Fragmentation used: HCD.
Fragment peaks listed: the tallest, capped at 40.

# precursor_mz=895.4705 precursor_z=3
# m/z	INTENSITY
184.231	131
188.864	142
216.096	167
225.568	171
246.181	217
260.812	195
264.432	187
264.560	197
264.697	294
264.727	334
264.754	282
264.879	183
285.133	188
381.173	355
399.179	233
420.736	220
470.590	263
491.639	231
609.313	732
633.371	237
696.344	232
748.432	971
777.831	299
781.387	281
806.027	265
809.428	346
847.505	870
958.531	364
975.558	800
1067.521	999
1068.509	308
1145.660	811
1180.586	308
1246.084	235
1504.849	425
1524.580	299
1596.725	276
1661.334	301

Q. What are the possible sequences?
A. HFNPLSLEELGSNTGIQVFNQIVK
Match confidence: very strong
Other candidates: nothing close

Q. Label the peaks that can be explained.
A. 216.10 -> internal NT | 246.18 -> y2 | 285.13 -> b2 | 399.18 -> b3 | 609.31 -> b5 | 696.34 -> b6 | 748.43 -> y6 | 809.43 -> b7 | 847.51 -> y7 | 958.53 -> y8-NH3 | 975.56 -> y8 | 1067.52 -> b9 | 1145.66 -> y10 | 1180.59 -> b10